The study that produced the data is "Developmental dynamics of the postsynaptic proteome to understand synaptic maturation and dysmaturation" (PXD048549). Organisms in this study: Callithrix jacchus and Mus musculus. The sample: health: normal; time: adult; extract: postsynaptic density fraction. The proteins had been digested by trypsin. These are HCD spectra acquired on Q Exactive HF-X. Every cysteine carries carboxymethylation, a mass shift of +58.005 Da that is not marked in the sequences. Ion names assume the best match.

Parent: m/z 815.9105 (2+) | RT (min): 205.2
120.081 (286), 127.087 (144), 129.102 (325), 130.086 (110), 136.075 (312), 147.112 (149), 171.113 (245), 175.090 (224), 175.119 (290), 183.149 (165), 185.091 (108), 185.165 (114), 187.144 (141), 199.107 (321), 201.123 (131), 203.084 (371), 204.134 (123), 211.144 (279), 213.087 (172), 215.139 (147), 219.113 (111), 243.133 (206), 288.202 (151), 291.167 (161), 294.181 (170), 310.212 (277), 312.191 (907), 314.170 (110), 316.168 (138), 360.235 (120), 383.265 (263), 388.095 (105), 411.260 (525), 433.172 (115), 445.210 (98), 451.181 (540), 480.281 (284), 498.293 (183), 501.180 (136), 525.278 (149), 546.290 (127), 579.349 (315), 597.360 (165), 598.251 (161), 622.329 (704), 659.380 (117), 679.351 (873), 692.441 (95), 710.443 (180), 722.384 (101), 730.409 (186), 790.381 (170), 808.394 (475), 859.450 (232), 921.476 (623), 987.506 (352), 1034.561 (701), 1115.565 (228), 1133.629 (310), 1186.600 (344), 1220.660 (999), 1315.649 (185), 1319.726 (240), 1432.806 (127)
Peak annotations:
m/z 203.084: b2
m/z 987.506: y8
m/z 1186.600: y10
m/z 175.119: y1
m/z 859.450: y7
m/z 1115.565: y9
m/z 175.090: a2
m/z 730.409: y6
m/z 1315.649: y11
m/z 288.202: y2
m/z 316.168: b3
m/z 546.290: y4
m/z 659.380: y5
m/z 445.210: b4
Best match: AMLEAQQEALEELR, confident
Mods: none
Molecular formula: C68H115N19O25S
Calculated mass: 1629.8032 Da
Backbone bonds with an ion: 11 of 13
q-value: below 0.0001
Protein: Large ribosomal subunit protein mL40 (MRPL40, F7IBG7)
Position in protein: 139-152
Protein's organism: Callithrix jacchus
Neutral mass: 1629.806 Da
Order taken from the database: A1-M2